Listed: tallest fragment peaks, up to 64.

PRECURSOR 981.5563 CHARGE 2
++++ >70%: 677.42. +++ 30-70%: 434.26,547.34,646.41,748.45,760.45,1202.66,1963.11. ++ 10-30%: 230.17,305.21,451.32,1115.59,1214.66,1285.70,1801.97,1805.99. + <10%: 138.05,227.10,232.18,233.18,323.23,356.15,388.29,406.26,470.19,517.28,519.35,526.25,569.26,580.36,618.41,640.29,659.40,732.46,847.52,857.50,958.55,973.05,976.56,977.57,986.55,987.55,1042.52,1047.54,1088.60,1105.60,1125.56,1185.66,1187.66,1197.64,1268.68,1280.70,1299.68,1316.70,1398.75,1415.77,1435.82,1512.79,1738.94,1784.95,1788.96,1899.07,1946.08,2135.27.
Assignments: 451.32 y1 +K(tmtpro) | 580.36 y2 +E | 677.42 y3 +P | 748.45 y4 +A | 847.52 y5 +V | 976.56 y6 +E | 1105.60 y7 +E | 1202.66 y8 +P | 1316.70 y9 +N | 1415.77 y10 +V | 434.26 b1 +(tmtpro)-E | 547.34 b2 +I | 646.41 b3 +V | 760.45 b4 +N | 857.50 b5 +P | 986.55 b6 +E | 1115.59 b7 +E | 1214.66 b8 +V | 1285.70 b9 +A | 659.40 y3-H2O | 958.55 y6-H2O | 1299.68 y9-NH3 | 1398.75 y10-NH3 | 1197.64 b8-NH3 | 1268.68 b9-NH3 | 406.26 a1 | 519.35 a2 | 618.41 a3 | 732.46 a4 | 227.10 internal-PE | 356.15 internal-PEE | 470.19 internal-NPEE | 526.25 internal-PEEVA | 305.21 tag ion | 977.57 y6 isotope
Call: (tmtpro)-EIVNPEEVAPEK(tmtpro)
Probability: 99%
Mods: a TMTpro tag on the N-terminus and a TMTpro tag on K12; Calculated monoisotopic mass: 1961.0967 Da; Intensity explained: 72%; Cleavages seen: 11 of 11; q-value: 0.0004; Source protein: Trans-Golgi network integral membrane protein 2 (TGOLN2, A0A9F2KTC4); Taxon: Python bivittatus

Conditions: The sample was obtained from Python bivittatus. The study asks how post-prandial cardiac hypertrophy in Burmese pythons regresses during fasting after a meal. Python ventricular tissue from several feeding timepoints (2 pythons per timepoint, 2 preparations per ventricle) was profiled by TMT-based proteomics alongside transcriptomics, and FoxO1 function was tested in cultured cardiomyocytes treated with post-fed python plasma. Sample conditions: material: heart ventricle tissue; mixed: pooled feeding timepoints (TMT multiplex). Digestion was done with trypsin. Mass spectrometer: Q Exactive HF-X. Processing: isotope clusters collapsed and converted to charge 1; other peaks left as measured.